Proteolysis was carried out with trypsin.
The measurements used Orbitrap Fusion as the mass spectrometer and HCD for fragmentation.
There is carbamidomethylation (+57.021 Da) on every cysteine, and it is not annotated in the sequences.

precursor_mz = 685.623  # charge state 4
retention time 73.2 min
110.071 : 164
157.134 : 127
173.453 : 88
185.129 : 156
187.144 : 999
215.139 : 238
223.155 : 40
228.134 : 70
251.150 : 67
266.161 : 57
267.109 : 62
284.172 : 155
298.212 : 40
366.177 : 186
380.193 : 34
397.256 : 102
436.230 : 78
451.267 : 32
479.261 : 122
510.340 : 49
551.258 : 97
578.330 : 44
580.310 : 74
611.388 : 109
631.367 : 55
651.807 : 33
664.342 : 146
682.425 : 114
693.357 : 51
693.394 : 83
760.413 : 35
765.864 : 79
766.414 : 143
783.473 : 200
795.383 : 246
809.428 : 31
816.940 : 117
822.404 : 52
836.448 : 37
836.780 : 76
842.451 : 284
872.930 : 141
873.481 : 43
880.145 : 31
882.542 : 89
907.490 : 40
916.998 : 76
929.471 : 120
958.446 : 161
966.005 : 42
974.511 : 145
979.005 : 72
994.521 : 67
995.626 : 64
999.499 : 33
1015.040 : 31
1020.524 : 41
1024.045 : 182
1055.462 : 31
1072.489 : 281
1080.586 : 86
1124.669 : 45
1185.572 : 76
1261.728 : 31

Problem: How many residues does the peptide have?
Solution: 24 residues.

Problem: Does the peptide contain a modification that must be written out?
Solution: The answer is no.

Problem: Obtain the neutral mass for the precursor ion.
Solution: 2738.463 Da. Working: subtract the proton mass 1.00728 from the m/z, then multiply by 4.

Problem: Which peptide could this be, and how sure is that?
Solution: TIVEHIVDSLNEQHEIVTATILHK
Match probability: 99%

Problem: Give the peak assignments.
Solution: imm(H) (110.071), a2 (187.144), b2 (215.139), int(HI-CO) (223.155), int(LN) (228.134), int(HI) (251.150), y2-H2O (266.161), int(EH) (267.109), y2 (284.172), int(VEH) (366.177), int(EHI) (380.193), y3 (397.256), int(IVEH) (479.261), y4 (510.340), b5 (580.310), y5 (611.388), y11^2 (631.367), y6 (682.425), b6 (693.394), y20^3 (766.414), y7 (783.473), y21^3 (809.428), y14^2 (816.940), y22^3 (842.451), b15^2 (872.930), y15^2 (873.481), y23^3 (880.145), y8 (882.542), b8 (907.490), y16^2 (916.998), b16^2 (929.471), y17-NH3^2 (966.005), y17^2 (974.511), b17^2 (979.005), b9 (994.521), y9 (995.626), y18-H2O^2 (1015.040), b18-H2O^2 (1020.524), y18^2 (1024.045), y19^2 (1080.586), y10 (1124.669), y11 (1261.728)

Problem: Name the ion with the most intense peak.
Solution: For m/z 187.144, the assignment is a2: the first 2 residues (TI), charge 1+, minus CO.

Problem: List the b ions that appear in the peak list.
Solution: b2, b5, b6, b8, b9, b15, b16 and b17.